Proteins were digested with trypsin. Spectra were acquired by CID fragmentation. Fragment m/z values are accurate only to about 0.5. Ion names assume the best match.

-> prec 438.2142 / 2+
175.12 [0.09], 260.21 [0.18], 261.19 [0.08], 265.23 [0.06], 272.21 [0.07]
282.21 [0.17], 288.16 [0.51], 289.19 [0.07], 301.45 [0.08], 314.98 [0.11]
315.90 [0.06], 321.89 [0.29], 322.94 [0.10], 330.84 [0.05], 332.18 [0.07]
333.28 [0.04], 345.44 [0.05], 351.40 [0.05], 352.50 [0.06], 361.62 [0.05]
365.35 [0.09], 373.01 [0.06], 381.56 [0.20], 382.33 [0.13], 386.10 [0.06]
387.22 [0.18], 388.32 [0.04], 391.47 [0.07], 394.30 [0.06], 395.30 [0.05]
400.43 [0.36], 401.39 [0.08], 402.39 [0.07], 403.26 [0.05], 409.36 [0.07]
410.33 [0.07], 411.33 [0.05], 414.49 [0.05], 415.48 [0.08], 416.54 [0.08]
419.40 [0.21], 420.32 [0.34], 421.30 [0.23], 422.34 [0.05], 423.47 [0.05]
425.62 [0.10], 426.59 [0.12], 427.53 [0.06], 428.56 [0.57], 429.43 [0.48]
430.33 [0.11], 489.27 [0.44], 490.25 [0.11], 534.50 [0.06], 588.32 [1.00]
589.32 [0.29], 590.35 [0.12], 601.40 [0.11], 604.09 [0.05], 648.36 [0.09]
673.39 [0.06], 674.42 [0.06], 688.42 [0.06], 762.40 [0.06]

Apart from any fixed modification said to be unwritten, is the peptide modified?
The answer is yes: propionamide on C2 and carbamidomethylation on C5.

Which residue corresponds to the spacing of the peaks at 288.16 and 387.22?
Delta = 99.06; match: valine (V) (residue mass 99.07).

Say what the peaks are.
y1 = 175.12 | a2 = 260.21 | y2 = 272.21 | b2 = 288.16 | b3 = 387.22 | b3 13C = 388.32 | y4 = 489.27 | y4 13C = 490.25 | y5 = 588.32 | y5 13C = 589.32 | y6 = 762.40

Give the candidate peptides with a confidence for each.
IC(+71.04)VGC(+57.02)PR (good, 90%)

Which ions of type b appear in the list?
b2 and b3.

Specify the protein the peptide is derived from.
Kininogen-1 (KNG1, P01042), residues 263 to 269.